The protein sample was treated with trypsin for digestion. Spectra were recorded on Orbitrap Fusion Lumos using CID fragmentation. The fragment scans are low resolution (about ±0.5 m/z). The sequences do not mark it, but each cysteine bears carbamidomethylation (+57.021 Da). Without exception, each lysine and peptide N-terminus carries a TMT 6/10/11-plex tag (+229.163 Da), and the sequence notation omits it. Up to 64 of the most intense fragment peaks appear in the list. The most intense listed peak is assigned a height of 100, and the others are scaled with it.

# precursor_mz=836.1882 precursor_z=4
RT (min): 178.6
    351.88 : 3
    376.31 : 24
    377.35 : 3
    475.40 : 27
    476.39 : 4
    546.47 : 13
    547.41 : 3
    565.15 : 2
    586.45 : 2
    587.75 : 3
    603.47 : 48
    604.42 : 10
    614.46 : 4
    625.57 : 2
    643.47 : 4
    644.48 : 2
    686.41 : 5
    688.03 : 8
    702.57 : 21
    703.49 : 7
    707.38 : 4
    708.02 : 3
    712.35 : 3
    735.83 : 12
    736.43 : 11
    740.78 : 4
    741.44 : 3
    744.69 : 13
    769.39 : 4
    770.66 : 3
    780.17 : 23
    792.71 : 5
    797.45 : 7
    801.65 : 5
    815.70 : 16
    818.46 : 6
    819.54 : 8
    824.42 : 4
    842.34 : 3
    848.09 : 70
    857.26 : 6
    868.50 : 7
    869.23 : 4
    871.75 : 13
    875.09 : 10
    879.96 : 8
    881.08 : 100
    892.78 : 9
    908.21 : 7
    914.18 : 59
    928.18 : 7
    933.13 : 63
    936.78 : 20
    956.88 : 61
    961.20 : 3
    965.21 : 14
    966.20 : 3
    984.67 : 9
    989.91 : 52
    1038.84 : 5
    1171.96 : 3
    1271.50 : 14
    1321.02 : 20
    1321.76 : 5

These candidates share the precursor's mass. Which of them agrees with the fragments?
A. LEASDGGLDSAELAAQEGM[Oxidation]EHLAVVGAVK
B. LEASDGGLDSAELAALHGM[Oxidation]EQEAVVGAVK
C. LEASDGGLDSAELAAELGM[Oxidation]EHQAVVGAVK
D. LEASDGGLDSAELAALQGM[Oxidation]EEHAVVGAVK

C = LEASDGGLDSAELAAELGM[Oxidation]EHQAVVGAVK. Looking at matched b and y ions, we get 14 for A, 15 for B, 17 for C and 15 for D.

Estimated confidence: 0.99
Ion assignments: 351.88 y5^2; 376.31 y1; 377.35 y1 isotope; 475.40 y2; 476.39 y2 isotope; 546.47 y3; 547.41 y3 isotope; 586.45 y4-NH3; 603.47 y4; 604.42 y4 isotope; 702.57 y5; 703.49 y5 isotope; 744.69 b13^2; 780.17 b14^2; 801.65 y6; 815.70 b15^2; 857.26 y14^2; 879.96 b16^2; 892.78 y15^2; 936.78 b17^2; 965.21 b18^2; 984.67 y17^2; 1271.50 b23^2; 1321.02 b24^2